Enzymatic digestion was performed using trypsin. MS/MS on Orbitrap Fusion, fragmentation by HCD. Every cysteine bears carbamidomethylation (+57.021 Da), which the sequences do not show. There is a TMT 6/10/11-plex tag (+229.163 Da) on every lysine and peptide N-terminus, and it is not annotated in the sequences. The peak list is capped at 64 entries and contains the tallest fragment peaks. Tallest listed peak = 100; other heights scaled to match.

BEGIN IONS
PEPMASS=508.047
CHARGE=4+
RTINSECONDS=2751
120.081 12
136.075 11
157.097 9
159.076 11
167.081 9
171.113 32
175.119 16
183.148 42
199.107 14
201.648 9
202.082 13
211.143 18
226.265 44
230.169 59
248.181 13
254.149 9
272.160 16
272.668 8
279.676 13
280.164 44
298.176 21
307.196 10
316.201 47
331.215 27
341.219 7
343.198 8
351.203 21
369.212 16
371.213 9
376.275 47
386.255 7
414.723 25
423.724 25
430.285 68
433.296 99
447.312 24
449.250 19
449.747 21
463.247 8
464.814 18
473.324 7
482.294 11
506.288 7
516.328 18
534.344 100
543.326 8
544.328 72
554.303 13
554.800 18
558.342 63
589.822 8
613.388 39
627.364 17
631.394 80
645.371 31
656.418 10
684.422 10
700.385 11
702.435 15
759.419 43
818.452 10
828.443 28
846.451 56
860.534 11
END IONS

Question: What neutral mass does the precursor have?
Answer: 2028.159 Da, obtained as 4 × (m/z − 1.00728).

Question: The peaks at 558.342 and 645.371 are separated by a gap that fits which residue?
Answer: The residue matching the gap of 87.029 is serine (S), residue mass 87.032.

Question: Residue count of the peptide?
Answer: Its length is 16 residues.

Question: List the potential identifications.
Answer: TVQSNSPISALAPTGK
Assignment confidence: 99%

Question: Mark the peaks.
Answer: 376.275 -> y1, 433.296 -> y2, 534.344 -> y3, 631.394 -> y4, 316.201 -> y4^2+, 702.435 -> y5, 331.215 -> b1, 430.285 -> b2, 558.342 -> b3, 645.371 -> b4, 759.419 -> b5, 846.451 -> b6, 516.328 -> y3-H2O, 613.388 -> y4-H2O, 307.196 -> y4-H2O^2+, 684.422 -> y5-H2O, 627.364 -> b4-H2O, 828.443 -> b6-H2O, 818.452 -> a6, 159.076 -> int. SA, 171.113 -> int. PT-CO, 183.148 -> int. PI-CO, 199.107 -> int. PT, 202.082 -> int. SN, 211.143 -> int. PI, 254.149 -> int. ISA-H2O, 272.160 -> int. ISA, 280.164 -> int. SPI-H2O, 298.176 -> int. SPI, 343.198 -> int. SALA, 369.212 -> int. PISA, 482.294 -> int. PISAL, 230.169 -> tag ion

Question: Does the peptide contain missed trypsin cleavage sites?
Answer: It has none.